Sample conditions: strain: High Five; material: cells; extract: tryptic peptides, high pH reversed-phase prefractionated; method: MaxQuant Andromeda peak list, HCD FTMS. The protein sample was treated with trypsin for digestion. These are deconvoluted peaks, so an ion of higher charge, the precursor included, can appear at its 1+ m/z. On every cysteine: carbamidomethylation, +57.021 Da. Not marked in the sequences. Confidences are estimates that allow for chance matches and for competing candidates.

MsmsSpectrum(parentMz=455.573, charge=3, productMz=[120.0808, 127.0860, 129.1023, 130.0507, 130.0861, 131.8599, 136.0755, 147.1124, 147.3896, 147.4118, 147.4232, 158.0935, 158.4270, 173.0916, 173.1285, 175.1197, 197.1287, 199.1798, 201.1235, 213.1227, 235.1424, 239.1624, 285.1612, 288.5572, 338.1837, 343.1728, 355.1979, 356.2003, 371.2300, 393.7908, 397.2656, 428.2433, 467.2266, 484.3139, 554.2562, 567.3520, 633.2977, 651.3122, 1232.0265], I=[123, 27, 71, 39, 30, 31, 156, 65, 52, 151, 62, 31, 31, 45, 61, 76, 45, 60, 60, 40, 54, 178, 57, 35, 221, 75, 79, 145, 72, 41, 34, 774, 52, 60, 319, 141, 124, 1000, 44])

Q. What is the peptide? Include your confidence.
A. KLELTEPSEYR - 0.99

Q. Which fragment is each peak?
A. [(136.08, "Y immonium"), (158.09, "y1-NH3"), (175.12, "y1"), (338.18, "y2"), (371.23, "b3"), (467.23, "y3"), (484.31, "b4"), (554.26, "y4"), (567.35, "b5-H2O"), (633.30, "y5-H2O"), (651.31, "y5")]

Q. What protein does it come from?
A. Myosin-VIIa isoform X1 (LOC118273718, A0A9R0ENE9, Spodoptera frugiperda), residues 268 to 278; the same sequence is also encoded elsewhere (other genes: 2).

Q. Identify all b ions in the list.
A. b3 and b4.

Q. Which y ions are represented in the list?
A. y1, y2, y3, y4 and y5.

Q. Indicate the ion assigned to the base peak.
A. m/z 651.3122 represents y5, namely the last 5 residues (PSEYR), charge 1+.